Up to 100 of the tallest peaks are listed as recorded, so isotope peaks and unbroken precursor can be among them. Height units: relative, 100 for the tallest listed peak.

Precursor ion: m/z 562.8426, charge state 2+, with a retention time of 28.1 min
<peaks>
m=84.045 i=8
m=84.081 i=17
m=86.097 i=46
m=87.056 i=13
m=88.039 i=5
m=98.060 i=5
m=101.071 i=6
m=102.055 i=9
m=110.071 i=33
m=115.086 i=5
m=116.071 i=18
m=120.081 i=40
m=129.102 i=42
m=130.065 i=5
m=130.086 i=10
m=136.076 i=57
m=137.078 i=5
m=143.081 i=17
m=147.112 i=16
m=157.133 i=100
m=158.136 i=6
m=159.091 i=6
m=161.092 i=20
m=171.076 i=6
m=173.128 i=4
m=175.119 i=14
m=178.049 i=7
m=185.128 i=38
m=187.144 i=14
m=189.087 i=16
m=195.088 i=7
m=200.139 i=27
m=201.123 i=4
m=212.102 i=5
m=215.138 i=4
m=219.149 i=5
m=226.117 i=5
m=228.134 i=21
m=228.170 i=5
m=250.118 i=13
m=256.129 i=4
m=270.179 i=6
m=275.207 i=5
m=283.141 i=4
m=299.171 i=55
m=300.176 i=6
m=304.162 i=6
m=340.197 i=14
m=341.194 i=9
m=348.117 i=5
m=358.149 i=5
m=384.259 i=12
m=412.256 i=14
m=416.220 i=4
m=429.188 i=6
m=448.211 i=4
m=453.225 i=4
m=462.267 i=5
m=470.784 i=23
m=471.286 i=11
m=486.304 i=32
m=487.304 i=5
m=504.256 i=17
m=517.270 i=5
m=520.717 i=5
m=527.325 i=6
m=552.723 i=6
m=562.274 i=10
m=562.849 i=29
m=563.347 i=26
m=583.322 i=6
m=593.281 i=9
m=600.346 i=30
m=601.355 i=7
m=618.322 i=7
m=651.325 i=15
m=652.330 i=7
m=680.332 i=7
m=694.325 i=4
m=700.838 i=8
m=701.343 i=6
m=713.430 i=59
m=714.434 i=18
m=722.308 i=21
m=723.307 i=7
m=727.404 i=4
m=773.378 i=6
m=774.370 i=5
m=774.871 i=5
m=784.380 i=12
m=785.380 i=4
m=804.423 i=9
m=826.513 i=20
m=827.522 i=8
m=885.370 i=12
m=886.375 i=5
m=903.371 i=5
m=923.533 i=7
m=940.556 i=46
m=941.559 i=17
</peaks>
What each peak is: 147.11 y1 +K, 275.21 y2 +K, 486.30 y4 +PN, 600.35 y5 +N, 713.43 y6 +I, 826.51 y7 +I, 940.56 y8 +N, 470.78 y8++, 527.33 y9++ +I, 185.13 b2 +AI, 299.17 b3 +N, 412.26 b4 +I, 129.10 y1-H2O, 130.09 y1-NH3, 583.32 y5-NH3, 923.53 y8-NH3, 462.27 y8-NH3++, 157.13 a2, 384.26 a4, 200.14 internal IN-CO, 212.10 internal NP, 228.13 internal IN, 340.20 internal PNK, 84.08 Imm-K-NH3, 86.10 Imm-L/I, 87.06 Imm-N, 158.14 a2 M+1, 300.18 b3 M+1, 471.29 y8++ M+1, 487.30 y4 M+1, 714.43 y6 M+1, 827.52 y7 M+1, 941.56 y8 M+1
Best match: AINIINPNKK (prob. 99%)
Mods: none; Monoisotopic mass: 1123.6713 Da; Mass error: -0.6 ppm; Bond coverage: 8 of 9; Residues whose order the peaks leave open: P7-N8

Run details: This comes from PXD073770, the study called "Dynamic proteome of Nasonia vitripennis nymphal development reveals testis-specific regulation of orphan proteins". The origin of the sample is Nasonia vitripennis. Proteolytic enzyme: trypsin. Run on Q Exactive HF.